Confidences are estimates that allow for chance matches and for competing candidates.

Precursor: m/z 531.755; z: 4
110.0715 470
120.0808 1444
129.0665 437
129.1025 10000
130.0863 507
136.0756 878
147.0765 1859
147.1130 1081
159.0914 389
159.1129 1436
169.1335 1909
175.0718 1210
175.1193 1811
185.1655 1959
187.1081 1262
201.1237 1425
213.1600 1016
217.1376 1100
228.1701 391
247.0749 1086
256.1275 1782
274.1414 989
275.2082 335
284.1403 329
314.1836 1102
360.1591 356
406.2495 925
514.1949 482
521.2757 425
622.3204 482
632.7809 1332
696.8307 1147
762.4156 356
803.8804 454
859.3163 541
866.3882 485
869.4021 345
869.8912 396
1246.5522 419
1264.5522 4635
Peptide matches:
1. SSVLMDVKPWDDETDMKK: confident
Modifications: none | Molecular formula: C91H146N22O32S2 | Monoisotopic mass: 2122.9915 Da | Share of listed intensity explained: 61% | Bonds covered: 12 of 17
Assignments:
110.0715 470 (?)
120.0808 1444 (?)
129.0665 437 (?)
129.1025 10000 (y1-H2O)
130.0863 507 (y1-NH3)
136.0756 878 (?)
147.0765 1859 (a2)
147.1130 1081 (y1)
159.0914 389 (imm. W)
159.1129 1436 (?)
169.1335 1909 (?)
175.0718 1210 (b2)
175.1193 1811 (?)
185.1655 1959 (?)
187.1081 1262 (?)
201.1237 1425 (?)
213.1600 1016 (?)
217.1376 1100 (?)
228.1701 391 (?)
247.0749 1086 (?)
256.1275 1782 (b3-H2O)
274.1414 989 (b3)
275.2082 335 (y2)
284.1403 329 (?)
314.1836 1102 (?)
360.1591 356 (internal LMD)
406.2495 925 (y3)
514.1949 482 (internal PWDD)
521.2757 425 (y4)
622.3204 482 (y5)
632.7809 1332 (y10++)
696.8307 1147 (y11++)
762.4156 356 (?)
803.8804 454 (y13++)
859.3163 541 (?)
866.3882 485 (y7)
869.4021 345 (y14++)
869.8912 396 (?)
1246.5522 419 (y10-H2O)
1264.5522 4635 (y10)

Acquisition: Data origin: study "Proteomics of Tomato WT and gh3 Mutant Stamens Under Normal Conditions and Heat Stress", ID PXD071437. The sample was prepared from Solanum lycopersicum. Experimental condition: strain: Micro-Tom; material: stamens from 10 mm floral buds. Digestion enzyme: trypsin. Source instrument: Q Exactive.